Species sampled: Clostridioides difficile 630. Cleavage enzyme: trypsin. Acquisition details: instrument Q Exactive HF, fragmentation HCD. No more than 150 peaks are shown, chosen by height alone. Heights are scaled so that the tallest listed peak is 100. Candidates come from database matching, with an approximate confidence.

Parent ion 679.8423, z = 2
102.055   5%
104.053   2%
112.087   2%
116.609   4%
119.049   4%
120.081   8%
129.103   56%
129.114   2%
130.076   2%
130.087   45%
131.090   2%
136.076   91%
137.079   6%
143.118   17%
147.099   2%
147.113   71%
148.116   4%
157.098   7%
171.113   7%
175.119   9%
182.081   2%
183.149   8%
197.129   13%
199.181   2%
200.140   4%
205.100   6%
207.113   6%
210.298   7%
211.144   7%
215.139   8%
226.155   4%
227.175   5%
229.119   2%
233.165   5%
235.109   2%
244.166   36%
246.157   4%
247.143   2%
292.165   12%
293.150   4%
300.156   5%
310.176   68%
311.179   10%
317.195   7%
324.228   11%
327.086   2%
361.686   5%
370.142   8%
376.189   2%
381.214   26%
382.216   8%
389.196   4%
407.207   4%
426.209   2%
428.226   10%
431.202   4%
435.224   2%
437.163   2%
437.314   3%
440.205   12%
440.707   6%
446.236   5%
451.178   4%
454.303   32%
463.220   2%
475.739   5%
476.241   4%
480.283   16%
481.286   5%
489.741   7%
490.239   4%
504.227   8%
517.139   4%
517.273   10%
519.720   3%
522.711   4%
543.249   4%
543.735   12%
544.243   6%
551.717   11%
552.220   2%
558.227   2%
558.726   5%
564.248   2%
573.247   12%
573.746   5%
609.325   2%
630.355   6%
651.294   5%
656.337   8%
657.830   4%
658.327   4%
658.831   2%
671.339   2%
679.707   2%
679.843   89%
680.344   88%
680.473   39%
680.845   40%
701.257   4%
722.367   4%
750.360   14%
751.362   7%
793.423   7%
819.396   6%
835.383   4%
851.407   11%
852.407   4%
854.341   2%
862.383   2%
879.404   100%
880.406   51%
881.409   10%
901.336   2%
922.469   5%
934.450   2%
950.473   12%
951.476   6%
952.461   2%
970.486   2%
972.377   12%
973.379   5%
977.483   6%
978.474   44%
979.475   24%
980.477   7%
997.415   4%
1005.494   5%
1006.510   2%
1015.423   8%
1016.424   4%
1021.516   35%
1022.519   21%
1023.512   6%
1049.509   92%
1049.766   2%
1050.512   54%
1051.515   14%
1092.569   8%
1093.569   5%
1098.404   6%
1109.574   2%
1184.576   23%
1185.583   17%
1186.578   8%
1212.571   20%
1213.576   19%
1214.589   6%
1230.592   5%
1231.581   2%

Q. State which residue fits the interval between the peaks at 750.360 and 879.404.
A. A residue mass of 129.043, that of glutamate (E), matches the observed gap of 129.044.

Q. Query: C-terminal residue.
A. K (lysine).

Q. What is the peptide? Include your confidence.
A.
1) TMRDFVEVAYK, probability 0.99

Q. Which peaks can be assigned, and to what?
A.
E immonium 102.055
M immonium 104.053
R-NH3 immonium 112.087
F immonium 120.081
y1-H2O 129.103
R immonium 129.114
y1-NH3 130.087
y1-NH3+i 131.090
Y immonium 136.076
Y immonium+i 137.079
int VA-CO 143.118
y1 147.113
y1+i 148.116
int VA 171.113
a2 205.100
int AY-CO 207.113
int VE 229.119
int AY 235.109
int FV 247.143
y2-H2O 292.165
y2-NH3 293.150
int EVA 300.156
y2 310.176
y2+i 311.179
int FVE 376.189
y3 381.214
y3+i 382.216
b3 389.196
b7-H2O(2+) 431.202
b7(2+) 440.205
b7(2+)+i 440.707
int EVAY 463.220
y4 480.283
y4+i 481.286
b8(2+) 489.741
b8(2+)+i 490.239
b4 504.227
y5 609.325
b5 651.294
precursor(2+) 679.843
precursor(2+)+i 680.344
precursor(2+)+2i 680.845
a6 722.367
b6 750.360
b6+i 751.362
a7 851.407
a7+i 852.407
b7-NH3 862.383
b7 879.404
b7+i 880.406
b7+2i 881.409
a8 950.473
a8+i 951.476
y8 970.486
b8 978.474
b8+i 979.475
b8+2i 980.477
a9 1021.516
a9+i 1022.519
b9 1049.509
b9+i 1050.512
b9+2i 1051.515
y9-NH3 1109.574
a10 1184.576
a10+i 1185.583
a10+2i 1186.578
b10 1212.571
b10+i 1213.576
b10+2i 1214.589

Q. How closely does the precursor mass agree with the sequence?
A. Calculation gives m/z 679.8423, hence an error of 0.0 ppm.

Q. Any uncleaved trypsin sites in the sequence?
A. Yes; the enzyme missed 1, after R3.

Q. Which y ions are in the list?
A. y1, y2, y3, y4, y5 and y8.